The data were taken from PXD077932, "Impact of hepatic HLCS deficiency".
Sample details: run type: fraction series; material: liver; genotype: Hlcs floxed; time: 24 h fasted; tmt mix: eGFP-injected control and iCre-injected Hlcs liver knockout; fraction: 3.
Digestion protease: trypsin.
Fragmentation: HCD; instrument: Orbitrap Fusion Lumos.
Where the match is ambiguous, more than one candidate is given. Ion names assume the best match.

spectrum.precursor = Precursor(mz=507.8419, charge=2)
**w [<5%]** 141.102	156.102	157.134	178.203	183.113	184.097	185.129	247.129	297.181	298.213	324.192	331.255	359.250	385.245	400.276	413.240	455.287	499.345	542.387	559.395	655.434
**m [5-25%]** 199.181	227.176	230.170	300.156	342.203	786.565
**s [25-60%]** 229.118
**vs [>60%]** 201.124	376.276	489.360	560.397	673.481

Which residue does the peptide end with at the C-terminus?
K (lysine).

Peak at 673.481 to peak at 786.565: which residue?
The separation is 113.084, consistent with leucine or isoleucine (L/I) at residue mass 113.084.

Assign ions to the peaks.
y(1) +K(tmt) = 376.276, y(2) +L = 489.360, y(3) +A = 560.397, y(4) +L = 673.481, y(5) +I = 786.565, b(2) +DI = 229.118, b(3) +I = 342.203, b(4) +L = 455.287, y(1)-NH3 = 359.250, y(3)-H2O = 542.387, b(3)-H2O = 324.192, a(2) = 201.124, int LA-CO = 157.134, int LA = 185.129, int II-CO = 199.181, int II = 227.176, int ILA = 298.213, cleaved tag = 230.170

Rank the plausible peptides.
DIILALK(tmt)
Estimated probability: 98%
Alternative assignments: none

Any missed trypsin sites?
Count: 0.

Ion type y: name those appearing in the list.
y1, y2, y3, y4 and y5.

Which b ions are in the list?
b2, b3 and b4.

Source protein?
Enoyl-CoA delta isomerase 2 (Eci2, Q9WUR2), residues 169 to 175.